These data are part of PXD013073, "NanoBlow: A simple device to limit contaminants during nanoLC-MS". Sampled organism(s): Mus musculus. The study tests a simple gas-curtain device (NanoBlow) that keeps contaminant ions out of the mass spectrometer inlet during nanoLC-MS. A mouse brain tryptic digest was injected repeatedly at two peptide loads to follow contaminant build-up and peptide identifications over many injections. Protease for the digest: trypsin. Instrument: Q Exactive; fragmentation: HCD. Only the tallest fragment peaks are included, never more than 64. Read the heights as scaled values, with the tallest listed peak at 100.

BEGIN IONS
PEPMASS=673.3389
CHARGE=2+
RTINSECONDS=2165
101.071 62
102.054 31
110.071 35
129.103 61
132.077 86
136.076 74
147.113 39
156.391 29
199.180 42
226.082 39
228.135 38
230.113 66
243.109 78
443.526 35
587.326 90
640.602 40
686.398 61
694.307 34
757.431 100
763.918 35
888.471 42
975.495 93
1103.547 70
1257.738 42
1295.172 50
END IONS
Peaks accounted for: y6 (587.326), y7 +V (686.398), y8 +A (757.431), y9 +M (888.471), y10 +S (975.495), b2 +NQ (243.109), b2-NH3 (226.082), internal-NL (228.135), imm. Q (101.071)
Likeliest peptide: NQQSMAVGNLGAR
Posterior probability: 99%
Precursor mass error: +4.8 ppm; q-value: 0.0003; Protein: Tyrosine-protein phosphatase non-receptor type 9 (Ptpn9, O35239); Measured neutral mass: 1344.663 Da